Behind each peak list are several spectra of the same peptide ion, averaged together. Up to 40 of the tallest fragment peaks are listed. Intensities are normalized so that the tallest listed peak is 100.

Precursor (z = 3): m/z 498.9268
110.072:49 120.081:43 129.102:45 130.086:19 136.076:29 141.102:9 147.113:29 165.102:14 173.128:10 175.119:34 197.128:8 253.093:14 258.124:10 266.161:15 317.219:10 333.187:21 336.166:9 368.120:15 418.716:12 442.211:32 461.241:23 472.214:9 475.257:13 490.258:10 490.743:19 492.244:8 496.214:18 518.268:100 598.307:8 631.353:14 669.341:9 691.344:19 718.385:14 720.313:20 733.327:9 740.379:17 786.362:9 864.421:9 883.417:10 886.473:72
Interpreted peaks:
- 110.072: immonium H
- 175.119: y_1
- 253.093: internal DH
- 266.161: internal HK
- 333.187: y_3
- 368.120: internal N[+0.9840]DH
- 496.214: internal N[+0.9840]DHK
- 518.268: y_5
- 631.353: y_6
- 691.344: y_13²⁺
- 718.385: y_7
- 864.421: b_8
- 886.473: y_9
Likeliest peptide: LN[+0.9840]DHKPASIGQASR
Confidence in the match: near certain
PTMs: deamidation on N2; Backbone bonds with an ion: 7 of 13; Organism: Escherichia coli

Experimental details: Species sampled: Escherichia coli. For these spectra the fragmentation method was HCD.